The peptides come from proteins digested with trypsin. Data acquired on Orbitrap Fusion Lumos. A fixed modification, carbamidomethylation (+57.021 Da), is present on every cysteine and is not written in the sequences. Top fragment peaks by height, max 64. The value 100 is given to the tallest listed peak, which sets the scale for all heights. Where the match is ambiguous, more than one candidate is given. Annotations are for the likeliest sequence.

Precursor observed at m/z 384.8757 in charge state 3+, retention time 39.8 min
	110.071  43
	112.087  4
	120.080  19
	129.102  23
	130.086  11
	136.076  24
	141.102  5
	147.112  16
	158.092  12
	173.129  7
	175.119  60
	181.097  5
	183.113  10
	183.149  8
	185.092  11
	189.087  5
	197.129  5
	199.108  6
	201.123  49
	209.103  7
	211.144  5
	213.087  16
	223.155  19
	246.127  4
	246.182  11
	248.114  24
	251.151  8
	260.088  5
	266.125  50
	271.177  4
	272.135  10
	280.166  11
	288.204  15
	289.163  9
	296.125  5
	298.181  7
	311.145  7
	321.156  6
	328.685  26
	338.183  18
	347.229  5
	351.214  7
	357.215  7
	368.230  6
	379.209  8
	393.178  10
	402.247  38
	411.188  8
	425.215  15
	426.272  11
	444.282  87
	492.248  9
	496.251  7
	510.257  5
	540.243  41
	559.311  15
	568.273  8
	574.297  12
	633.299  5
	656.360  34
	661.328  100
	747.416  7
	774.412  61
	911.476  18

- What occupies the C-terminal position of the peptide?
  Arginine, written R.

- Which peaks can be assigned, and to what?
  110.07 [imm H]; 112.09 [imm R-NH3]; 158.09 [y1-NH3]; 175.12 [y1]; 260.09 [int. SGD]; 266.13 [int. GAH]; 272.14 [y2-NH3]; 289.16 [y2]; 338.18 [int. HIS]; 351.21 [a4]; 379.21 [b4]; 402.25 [y3]; 574.30 [y5]; 661.33 [y6]; 774.41 [y7]; 911.48 [y8]

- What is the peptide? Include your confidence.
  1. IGAHISGDINR 99%
Probably mixed in: IPDPTVK, charge 2, m/z 385.23; its peaks: 147.11 [y1]; 211.14 [b2]; 246.18 [y2]; 347.23 [y3]; 444.28 [y4]; 559.31 [y5]; 656.36 [y6]